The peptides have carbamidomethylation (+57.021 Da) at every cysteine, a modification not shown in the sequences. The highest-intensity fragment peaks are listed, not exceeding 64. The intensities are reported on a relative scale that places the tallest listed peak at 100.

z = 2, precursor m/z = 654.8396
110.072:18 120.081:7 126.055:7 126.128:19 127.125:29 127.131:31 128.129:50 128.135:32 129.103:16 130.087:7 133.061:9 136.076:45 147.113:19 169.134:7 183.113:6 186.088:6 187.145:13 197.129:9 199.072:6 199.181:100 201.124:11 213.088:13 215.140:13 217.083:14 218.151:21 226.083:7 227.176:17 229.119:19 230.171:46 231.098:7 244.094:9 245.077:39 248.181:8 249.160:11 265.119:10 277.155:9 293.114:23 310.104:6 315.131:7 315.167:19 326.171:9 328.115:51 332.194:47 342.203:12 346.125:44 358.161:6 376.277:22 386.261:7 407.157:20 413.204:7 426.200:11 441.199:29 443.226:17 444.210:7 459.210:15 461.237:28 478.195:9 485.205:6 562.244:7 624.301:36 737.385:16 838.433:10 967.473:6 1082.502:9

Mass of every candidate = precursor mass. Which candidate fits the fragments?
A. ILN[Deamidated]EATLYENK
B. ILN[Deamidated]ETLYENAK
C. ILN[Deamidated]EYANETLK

B
Ion types: b and y; matched: 6 for A, 11 for B and 6 for C.

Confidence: 99%
Matched peaks: {"a2": 199.181, "internal-N[Deamidated]ET-18": 328.115, "y3": 332.194, "imm Y": 136.076, "internal-N[Deamidated]ET": 346.125, "y5": 624.301, "y4": 461.237, "y2": 218.151, "internal-YEN": 407.157, "y3-17": 315.167, "y1": 147.113, "y4-18": 443.226, "b2": 227.176, "y6": 737.385, "y1-18": 129.103, "internal-LN[Deamidated]ET": 459.210, "b3": 342.203, "y2-17": 201.124, "y7": 838.433, "y9": 1082.502, "internal-YENA": 478.195, "y1-17": 130.087, "y4-17": 444.210, "internal-ENA": 315.131, "internal-LN[Deamidated]E": 358.161, "y8": 967.473}